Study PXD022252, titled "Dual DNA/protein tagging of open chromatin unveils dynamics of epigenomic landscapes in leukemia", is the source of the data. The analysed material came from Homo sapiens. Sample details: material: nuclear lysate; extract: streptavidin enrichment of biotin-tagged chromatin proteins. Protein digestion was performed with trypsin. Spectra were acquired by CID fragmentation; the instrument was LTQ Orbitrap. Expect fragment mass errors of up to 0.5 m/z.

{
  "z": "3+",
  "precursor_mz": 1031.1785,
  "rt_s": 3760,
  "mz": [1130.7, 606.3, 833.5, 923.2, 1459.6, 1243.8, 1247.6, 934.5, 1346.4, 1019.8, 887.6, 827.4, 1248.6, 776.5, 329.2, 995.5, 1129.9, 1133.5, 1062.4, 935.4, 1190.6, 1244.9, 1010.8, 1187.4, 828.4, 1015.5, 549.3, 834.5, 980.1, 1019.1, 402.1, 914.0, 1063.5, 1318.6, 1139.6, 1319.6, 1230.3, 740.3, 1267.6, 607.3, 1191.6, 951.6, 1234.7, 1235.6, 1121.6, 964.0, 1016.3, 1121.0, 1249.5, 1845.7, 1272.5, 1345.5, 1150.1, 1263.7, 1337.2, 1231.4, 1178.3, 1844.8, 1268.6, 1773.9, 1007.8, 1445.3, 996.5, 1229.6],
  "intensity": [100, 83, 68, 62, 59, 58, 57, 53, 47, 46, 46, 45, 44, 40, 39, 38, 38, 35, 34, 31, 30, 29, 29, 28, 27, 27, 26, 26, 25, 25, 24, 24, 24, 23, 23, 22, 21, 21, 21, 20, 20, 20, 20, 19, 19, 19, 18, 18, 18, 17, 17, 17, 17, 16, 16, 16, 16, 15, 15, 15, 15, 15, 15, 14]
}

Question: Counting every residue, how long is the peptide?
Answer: It contains 30 residues.

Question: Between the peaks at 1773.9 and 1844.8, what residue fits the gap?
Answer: The residue matching the gap of 70.9 is alanine (A), residue mass 71.0.

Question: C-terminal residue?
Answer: Arginine, i.e. R.

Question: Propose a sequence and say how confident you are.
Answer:
1. (tmt)-VPADQSPAGSGAYEDVAGGAQTGGLGFNLR, probability 0.99

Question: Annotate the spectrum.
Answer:
606.3	y(5)
833.5	y(8)
923.2	b(17)++
1459.6	b(29)++
1243.8	b(25)++
1247.6	y(13)
934.5	y(9)
887.6	b(16)++
827.4	b(6)
1248.6	y(13) iso1
776.5	y(7)
329.2	b(1)
995.5	b(8)
1129.9	b(22)++
1133.5	y(11)
1062.4	y(10)
935.4	y(9) iso1
1190.6	y(12)
1187.4	b(24)++
828.4	b(6) iso1
1015.5	b(20)++
549.3	y(4)
834.5	y(8) iso1
980.1	b(19)++
402.1	y(3)
914.0	b(17)-H2O++
1063.5	y(10) iso1
1318.6	y(14)
1139.6	b(10)
1319.6	y(14) iso1
740.3	b(5)
1267.6	b(12)
607.3	y(5) iso1
1191.6	y(12) iso1
951.6	b(18)++
1234.7	b(25)-H2O++
1121.0	b(22)-H2O++
1845.7	b(17) iso1
1272.5	b(26)++
1345.5	b(27)++
1178.3	b(24)-H2O++
1844.8	b(17)
1268.6	b(12) iso1
1773.9	b(16)
996.5	b(8) iso1
1229.6	y(13)-H2O

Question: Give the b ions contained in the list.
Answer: b1, b5, b6, b8, b10, b12, b16, b17, b18, b19, b20, b22, b24, b25, b26, b27 and b29.

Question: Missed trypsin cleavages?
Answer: Missed cleavages: none.

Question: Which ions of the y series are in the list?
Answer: y3, y4, y5, y7, y8, y9, y10, y11, y12, y13 and y14.